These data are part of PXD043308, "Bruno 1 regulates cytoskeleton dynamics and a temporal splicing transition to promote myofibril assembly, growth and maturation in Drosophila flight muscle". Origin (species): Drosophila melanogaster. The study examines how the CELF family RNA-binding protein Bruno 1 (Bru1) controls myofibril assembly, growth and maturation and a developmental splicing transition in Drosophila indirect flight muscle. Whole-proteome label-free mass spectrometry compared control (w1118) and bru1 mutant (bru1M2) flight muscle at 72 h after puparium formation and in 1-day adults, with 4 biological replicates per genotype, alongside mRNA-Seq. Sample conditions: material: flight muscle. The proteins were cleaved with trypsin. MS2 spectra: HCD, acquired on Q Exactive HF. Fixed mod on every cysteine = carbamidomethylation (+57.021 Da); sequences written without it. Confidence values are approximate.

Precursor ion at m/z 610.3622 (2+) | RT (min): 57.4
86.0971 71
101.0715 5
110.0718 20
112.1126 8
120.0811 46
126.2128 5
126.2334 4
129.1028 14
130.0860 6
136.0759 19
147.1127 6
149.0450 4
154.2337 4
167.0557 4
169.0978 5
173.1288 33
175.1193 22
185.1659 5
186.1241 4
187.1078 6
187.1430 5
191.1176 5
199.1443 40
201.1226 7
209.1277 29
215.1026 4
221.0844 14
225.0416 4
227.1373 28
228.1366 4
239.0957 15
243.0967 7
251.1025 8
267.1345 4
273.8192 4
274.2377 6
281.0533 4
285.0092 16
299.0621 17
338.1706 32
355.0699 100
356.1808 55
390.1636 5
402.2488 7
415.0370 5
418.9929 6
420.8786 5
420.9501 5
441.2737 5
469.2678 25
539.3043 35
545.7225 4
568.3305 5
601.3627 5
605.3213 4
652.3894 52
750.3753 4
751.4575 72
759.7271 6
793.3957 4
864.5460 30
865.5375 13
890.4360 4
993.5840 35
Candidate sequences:
- (+26.02)-LSEIVLHNLR	highly likely
Error: +1.1 ppm | Intensity explained: 56% | Backbone bonds with an ion: 7 of 9 | Protein's organism: Drosophila melanogaster
Ion assignments:
- 175.1193: y1
- 402.2488: y3
- 539.3043: y4
- 652.3894: y5
- 751.4575: y6
- 864.5460: y7
- 993.5840: y8
- 227.1373: b2
- 356.1808: b3
- 469.2678: b4
- 568.3305: b5
- 209.1277: b2-18
- 338.1706: b3-18
- 112.1126: a1
- 199.1443: a2
- 441.2737: a4
- 601.3627: precursor-18^2
- 228.1366: int. NL
- 86.0971: immonium L/I
- 110.0718: immonium H